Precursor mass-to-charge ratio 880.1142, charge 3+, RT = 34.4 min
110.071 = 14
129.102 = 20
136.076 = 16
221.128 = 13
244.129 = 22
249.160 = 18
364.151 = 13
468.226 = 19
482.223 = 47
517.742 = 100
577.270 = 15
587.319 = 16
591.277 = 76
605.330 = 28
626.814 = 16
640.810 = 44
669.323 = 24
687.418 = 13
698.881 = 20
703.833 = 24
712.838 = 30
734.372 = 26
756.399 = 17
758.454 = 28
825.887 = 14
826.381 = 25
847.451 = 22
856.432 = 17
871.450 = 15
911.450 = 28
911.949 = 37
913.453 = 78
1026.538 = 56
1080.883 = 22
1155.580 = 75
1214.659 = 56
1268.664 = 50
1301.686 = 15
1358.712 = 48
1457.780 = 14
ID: RADGNPNTHAFVGSPEMVAAIAISGR (confidence 90%)
Modified residues: none; Elemental formula: C112H180N36O36S; Theoretical neutral mass: 2637.3082 Da; Matched intensity: 48%; Taxon: Cellulophaga lytica; Neutral mass: 2637.321 Da
Marked peaks: 687.418 y7+, 758.454 y8+, 1214.659 y12+, 1301.686 y13+, 1358.712 y14+, 1457.780 y15+, 826.381 b8+, 482.223 b9++, 517.742 b10++, 591.277 b11++, 640.810 b12++, 669.323 b13++, 712.838 b14++, 825.887 b16++, 703.833 b14-H2O++, 244.129 int(VGS), 110.071 imm H

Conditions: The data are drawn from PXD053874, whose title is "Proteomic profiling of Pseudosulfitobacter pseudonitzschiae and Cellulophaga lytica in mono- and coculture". The study's record names Cellulophaga lytica and Pseudosulfitobacter pseudonitzschiae. Conditions of this sample: material: cells from agar colonies; medium: RMAR agar (1.2% agar). The peptides result from digestion with trypsin. Mass spectrometer Orbitrap Exploris 480, fragmentation HCD.